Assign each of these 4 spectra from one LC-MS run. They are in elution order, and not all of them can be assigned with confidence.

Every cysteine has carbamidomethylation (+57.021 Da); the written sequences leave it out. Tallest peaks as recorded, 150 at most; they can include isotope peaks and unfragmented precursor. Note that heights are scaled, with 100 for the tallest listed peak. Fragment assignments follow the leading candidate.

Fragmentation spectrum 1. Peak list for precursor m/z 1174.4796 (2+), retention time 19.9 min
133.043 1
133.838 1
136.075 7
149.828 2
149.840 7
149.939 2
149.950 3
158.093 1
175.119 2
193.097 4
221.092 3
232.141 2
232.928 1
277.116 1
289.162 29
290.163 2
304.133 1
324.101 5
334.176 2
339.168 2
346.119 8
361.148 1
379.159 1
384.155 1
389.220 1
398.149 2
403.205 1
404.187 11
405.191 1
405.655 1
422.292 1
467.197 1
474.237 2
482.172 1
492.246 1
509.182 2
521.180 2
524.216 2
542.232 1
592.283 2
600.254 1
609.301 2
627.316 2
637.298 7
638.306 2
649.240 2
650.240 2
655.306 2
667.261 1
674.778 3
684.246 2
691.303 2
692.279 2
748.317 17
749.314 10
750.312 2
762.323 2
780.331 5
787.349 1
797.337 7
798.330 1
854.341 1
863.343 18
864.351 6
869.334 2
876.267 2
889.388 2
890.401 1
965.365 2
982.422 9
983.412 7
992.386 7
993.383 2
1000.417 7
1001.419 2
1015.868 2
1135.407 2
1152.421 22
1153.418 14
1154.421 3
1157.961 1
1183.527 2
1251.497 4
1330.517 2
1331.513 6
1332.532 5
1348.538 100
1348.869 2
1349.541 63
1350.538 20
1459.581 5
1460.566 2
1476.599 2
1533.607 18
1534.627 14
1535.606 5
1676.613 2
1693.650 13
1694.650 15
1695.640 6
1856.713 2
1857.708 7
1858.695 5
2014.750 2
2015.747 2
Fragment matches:
y1 +R 175.119
y2 +G 232.141
y3 +G 289.162
y4 +N 403.205
y7 +GCQ 748.317
y8 +N[Deamidated] 863.343
y9 +E 992.386
y10 +C 1152.421
y11 +V 1251.497
y12 +P 1348.538
y12²⁺ 674.778
y13 +Q 1476.599
y14 +G 1533.607
y15 +C 1693.650
y16 +Y 1856.713
b2 +GY 221.092
b3 +I 334.176
b5 +GT 492.246
b6 +Y 655.306
b9 +CGQ 1000.417
y1-NH3 158.093
y12-H2O 1330.517
y12-NH3 1331.513
y13-NH3 1459.581
y15-NH3 1676.613
b5-H2O 474.237
b6-H2O 637.298
b7-H2O 797.337
a2 193.097
a6 627.316
internal-YC 324.101
internal-CGQ 346.119
internal-GTYC 482.172
internal-YCGQ 509.182
immonium C(cam) 133.043
immonium Y 136.075
y3 M+1 290.163
b6-H2O M+1 638.306
y7 M+1 749.314
y7 M+2 750.312
y8 M+1 864.351
y9 M+1 993.383
b9 M+1 1001.419
y10 M+1 1153.418
y10 M+2 1154.421
y12 M+1 1349.541
y12 M+2 1350.538
y15 M+1 1694.650
y15 M+2 1695.640
Leading candidate: GYIGTYCGQPVCEN[Deamidated]GCQNGGR 0.90; alternatively GYIGTYCGQPVCENGCQN[Deamidated]GGR 0.05
The peaks do not settle the modification site.

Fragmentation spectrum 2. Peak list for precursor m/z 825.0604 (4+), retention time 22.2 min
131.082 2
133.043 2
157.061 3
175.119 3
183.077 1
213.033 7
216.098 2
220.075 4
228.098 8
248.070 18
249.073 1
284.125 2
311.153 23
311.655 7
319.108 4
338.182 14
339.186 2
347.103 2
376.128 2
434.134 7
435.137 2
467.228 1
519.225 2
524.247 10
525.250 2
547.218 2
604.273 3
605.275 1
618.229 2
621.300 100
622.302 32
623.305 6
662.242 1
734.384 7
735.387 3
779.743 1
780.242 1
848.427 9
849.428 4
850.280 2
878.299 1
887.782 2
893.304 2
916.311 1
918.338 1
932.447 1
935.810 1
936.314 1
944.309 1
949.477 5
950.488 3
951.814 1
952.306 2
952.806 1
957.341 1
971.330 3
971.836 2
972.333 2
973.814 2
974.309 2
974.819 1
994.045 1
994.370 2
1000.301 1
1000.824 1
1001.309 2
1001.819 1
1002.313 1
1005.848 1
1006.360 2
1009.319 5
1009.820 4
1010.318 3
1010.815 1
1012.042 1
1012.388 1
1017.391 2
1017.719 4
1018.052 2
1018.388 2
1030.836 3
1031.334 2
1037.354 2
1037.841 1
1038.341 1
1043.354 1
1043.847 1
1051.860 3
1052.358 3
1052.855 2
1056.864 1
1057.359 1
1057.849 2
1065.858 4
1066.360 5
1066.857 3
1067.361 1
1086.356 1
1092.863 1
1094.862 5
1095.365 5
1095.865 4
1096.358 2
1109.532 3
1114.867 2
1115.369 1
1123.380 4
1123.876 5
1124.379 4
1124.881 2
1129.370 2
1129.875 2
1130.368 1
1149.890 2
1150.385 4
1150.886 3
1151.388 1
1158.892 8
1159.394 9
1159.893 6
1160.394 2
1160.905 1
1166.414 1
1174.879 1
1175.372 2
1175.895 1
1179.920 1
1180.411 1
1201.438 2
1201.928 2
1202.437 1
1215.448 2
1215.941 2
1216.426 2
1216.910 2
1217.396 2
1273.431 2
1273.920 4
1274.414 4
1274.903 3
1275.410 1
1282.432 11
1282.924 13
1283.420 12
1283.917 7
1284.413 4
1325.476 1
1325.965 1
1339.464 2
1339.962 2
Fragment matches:
y1 +R 175.119
y2 +Y 338.182
y3 +E 467.228
y4 +G 524.247
y5 +P 621.300
y5²⁺ 311.153
y6 +I 734.384
y7 +N 848.427
y8 +T 949.477
b2 +SC 248.070
b3 +A 319.108
b4 +D 434.134
b5 +I 547.218
b6 +D 662.242
y5-NH3 604.273
y8-NH3 932.447
a2 220.075
a5 519.225
internal-TN 216.098
internal-PGE 284.125
internal-CAD 347.103
internal-CTN 376.128
immonium C(cam) 133.043
b2 M+1 249.073
y5²⁺ M+1 311.655
y2 M+1 339.186
b4 M+1 435.137
y4 M+1 525.250
y5-NH3 M+1 605.275
y5 M+1 622.302
y5 M+2 623.305
y6 M+1 735.387
y7 M+1 849.428
y8 M+1 950.488
Leading candidate: SCADIDECENNPDICDGGQCTNIPGEYR and a calcium ion in place of two protons (+37.947 Da), position not fixed by the fragments 0.40

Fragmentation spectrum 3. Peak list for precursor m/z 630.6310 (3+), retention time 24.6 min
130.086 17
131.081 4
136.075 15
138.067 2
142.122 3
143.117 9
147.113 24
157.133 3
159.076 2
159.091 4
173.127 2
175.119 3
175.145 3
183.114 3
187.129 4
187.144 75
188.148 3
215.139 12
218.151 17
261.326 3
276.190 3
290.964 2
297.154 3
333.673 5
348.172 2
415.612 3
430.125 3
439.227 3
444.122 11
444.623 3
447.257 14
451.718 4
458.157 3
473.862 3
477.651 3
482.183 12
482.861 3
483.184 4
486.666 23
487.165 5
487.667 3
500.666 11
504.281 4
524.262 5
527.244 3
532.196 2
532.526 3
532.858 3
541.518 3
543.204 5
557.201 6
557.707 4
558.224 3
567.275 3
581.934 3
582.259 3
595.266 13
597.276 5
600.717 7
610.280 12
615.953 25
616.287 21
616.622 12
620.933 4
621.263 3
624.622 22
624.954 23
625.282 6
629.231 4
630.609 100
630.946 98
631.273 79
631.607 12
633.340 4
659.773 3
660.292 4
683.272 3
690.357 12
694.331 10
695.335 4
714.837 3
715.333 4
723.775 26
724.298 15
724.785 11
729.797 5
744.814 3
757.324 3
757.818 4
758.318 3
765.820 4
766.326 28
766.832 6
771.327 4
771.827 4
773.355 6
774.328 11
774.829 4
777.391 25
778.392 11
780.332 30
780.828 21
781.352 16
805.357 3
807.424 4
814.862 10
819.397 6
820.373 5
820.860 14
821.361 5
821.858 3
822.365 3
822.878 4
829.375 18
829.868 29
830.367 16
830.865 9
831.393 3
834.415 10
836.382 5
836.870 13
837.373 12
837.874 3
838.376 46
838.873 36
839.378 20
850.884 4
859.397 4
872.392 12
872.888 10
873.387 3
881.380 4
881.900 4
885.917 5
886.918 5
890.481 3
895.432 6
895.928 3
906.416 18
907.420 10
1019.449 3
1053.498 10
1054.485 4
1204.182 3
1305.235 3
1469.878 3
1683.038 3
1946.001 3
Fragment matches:
y1 +K 147.113
y2 +A 218.151
y7²⁺ 451.718
y12²⁺ 781.352
y13²⁺ +N 838.376
b2 +TL 215.139
b7 859.397
b11²⁺ 723.775
b12²⁺ +L 780.332
b13²⁺ +I 836.870
b14²⁺ +A 872.392
y1-NH3 130.086
y11-H2O²⁺ 714.837
y11-NH3²⁺ 715.333
y13-H2O²⁺ 829.375
y13-NH3²⁺ 829.868
y14-H2O²⁺ 885.917
b5-NH3 558.224
b12-H2O²⁺ 771.327
a2 187.144
prec-H2O³⁺ 624.622
immonium Y 136.075
a2 M+1 188.148
prec-H2O³⁺ M+1 624.954
b12-H2O²⁺ M+1 771.827
b12²⁺ M+1 780.828
y13-NH3²⁺ M+1 830.367
y13-NH3²⁺ M+2 830.865
b13²⁺ M+1 837.373
b13²⁺ M+2 837.874
y13²⁺ M+1 838.873
y13²⁺ M+2 839.378
b14²⁺ M+1 872.888
b14²⁺ M+2 873.387
Leading candidate: TLNDMRQEYEQLIAK, carrying a calcium ion in place of two protons (+37.947 Da) at an undetermined site 0.90

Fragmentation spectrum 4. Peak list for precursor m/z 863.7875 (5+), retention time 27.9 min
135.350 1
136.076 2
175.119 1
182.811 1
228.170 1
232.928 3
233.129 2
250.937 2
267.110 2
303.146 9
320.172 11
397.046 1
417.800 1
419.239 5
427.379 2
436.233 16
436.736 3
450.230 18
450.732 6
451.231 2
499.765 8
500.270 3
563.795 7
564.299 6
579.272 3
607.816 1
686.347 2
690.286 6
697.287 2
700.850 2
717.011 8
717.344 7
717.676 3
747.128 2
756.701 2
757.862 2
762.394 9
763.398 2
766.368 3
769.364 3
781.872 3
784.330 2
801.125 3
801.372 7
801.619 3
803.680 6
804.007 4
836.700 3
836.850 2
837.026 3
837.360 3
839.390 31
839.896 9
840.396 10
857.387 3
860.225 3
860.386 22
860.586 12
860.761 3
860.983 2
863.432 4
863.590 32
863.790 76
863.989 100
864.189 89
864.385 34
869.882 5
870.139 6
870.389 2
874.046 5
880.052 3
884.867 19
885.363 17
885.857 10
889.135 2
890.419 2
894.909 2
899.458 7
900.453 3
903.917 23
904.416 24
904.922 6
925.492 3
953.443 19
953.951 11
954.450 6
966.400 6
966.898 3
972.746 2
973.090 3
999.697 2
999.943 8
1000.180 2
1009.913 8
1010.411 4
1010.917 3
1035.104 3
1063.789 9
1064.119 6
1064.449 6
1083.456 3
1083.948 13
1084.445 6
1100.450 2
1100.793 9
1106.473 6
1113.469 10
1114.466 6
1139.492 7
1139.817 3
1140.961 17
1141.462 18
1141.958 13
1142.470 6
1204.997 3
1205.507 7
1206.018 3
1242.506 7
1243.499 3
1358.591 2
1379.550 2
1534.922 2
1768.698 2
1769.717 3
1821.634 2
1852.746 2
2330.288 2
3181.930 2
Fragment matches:
y1 +R 175.119
y3 +PF 419.239
y4 +C 579.272
y6 +PY 839.390
y7 +N 953.443
y8 +C 1113.469
y9 +E 1242.506
y10 +H 1379.550
y10²⁺ 690.286
y13²⁺ +PYE 884.867
y14²⁺ +Y 966.400
y15²⁺ +S 1009.913
y16²⁺ +F 1083.456
y17²⁺ +D 1140.961
y18²⁺ +K 1204.997
y18³⁺ 803.680
y19³⁺ +V 836.700
b2 +YR 320.172
b6 762.394
b7 +H 899.458
b7²⁺ 450.230
b8²⁺ +V 499.765
b9²⁺ +Q 563.795
b14²⁺ 903.917
b17³⁺ +VKD 717.011
b2-NH3 303.146
b14-H2O²⁺ 894.909
prec⁵⁺ 863.590
internal-VK 228.170
internal-EH 267.110
immonium Y 136.076
b7²⁺ M+1 450.732
b7²⁺ M+2 451.231
b8²⁺ M+1 500.270
b9²⁺ M+1 564.299
b17³⁺ M+1 717.344
b17³⁺ M+2 717.676
b6 M+1 763.398
y18³⁺ M+1 804.007
y6 M+1 840.396
prec⁵⁺ M+1 863.790
prec⁵⁺ M+2 863.989
prec⁵⁺ M+3 864.189
y13²⁺ M+1 885.363
y13²⁺ M+2 885.857
b14²⁺ M+1 904.416
b14²⁺ M+2 904.922
y7 M+1 954.450
y14²⁺ M+1 966.898
y15²⁺ M+1 1010.411
y15²⁺ M+2 1010.917
y8 M+1 1114.466
y17²⁺ M+1 1141.462
y17²⁺ M+2 1141.958
y18²⁺ M+1 1205.507
y18²⁺ M+2 1206.018
y9 M+1 1243.499
Leading candidate: YRPPTFHVQSWYDEVKDFSYPYEHECNPYCPFR with an M+1 precursor 0.99

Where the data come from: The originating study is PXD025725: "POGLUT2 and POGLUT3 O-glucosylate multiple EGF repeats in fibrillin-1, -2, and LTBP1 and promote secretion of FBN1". Organism of origin: Homo sapiens. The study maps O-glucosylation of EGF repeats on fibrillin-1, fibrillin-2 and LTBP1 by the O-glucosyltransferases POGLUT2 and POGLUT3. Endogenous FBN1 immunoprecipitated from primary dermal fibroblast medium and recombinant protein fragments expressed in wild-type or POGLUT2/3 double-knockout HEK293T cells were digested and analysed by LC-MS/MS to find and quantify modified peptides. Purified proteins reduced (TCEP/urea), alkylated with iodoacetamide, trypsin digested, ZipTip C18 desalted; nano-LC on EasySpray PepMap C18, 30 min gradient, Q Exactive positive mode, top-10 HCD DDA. Experimental condition: strain: HEK293T; material: recombinant protein purified from conditioned medium; genotype: wild type; protein: FBN2 N-terminal fragment. The peptides result from digestion with trypsin. Peptides were fragmented with HCD and the spectra were recorded on Q Exactive.